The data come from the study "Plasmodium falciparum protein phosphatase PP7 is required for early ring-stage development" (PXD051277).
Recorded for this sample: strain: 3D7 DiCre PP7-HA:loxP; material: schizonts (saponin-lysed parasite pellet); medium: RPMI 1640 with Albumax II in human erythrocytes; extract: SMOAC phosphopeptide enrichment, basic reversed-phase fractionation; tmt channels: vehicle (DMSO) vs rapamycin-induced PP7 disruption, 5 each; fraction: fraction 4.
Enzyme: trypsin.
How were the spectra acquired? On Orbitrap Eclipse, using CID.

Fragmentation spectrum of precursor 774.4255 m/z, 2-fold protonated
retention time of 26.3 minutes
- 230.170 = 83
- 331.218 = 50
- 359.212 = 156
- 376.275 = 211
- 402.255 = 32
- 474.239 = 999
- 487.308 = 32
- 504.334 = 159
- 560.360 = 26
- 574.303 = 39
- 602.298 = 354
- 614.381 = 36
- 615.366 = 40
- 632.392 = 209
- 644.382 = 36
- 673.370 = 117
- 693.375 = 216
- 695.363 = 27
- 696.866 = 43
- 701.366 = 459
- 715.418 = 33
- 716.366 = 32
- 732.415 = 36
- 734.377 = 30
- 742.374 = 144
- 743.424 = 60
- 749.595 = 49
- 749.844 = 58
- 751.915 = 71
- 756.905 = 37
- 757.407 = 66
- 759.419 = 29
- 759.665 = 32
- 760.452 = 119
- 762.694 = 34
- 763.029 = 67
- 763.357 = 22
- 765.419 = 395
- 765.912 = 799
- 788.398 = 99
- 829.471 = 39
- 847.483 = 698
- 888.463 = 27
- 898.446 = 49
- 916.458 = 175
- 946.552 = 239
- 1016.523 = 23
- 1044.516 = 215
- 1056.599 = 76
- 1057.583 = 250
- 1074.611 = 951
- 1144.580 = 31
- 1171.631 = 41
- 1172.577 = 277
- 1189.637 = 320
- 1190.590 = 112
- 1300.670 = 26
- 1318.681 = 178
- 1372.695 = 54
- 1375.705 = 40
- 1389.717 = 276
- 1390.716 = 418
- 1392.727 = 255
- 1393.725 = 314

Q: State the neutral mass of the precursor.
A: 1546.836 Da, calculated as (m/z − 1.00728) × 2.

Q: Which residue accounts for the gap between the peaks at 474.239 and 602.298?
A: Gap: 128.059 | Match: glutamine (Q) | Residue mass: 128.059

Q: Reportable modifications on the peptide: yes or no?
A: Yes, list a TMT 6/10/11-plex tag on the N-terminus and a TMT 6/10/11-plex tag on K9.

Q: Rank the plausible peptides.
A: [TMT6plex]-EDQVSQQQK[TMT6plex]
Conf.: 99%

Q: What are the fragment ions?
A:
mz,ion
230.17,intact tag
331.22,a1
359.21,b1
376.28,y1
474.24,b2
487.31,y2-NH3
504.33,y2
574.30,a3
602.30,b3
614.38,y3-H2O
615.37,y3-NH3
632.39,y3
673.37,a4
701.37,b4
743.42,y4-NH3
760.45,y4
765.42,parent-H2O++
765.91,parent-NH3++
788.40,b5
829.47,y5-H2O
847.48,y5
888.46,a6
898.45,b6-H2O
916.46,b6
946.55,y6
1016.52,a7
1044.52,b7
1056.60,y7-H2O
1057.58,y7-NH3
1074.61,y7
1144.58,a8
1171.63,y8-H2O
1172.58,b8
1189.64,y8

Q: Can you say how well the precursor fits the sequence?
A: The theoretical value, m/z 774.4251, yields a relative error of +0.5 ppm.

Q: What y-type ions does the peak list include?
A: y1, y2, y3, y4, y5, y6, y7 and y8.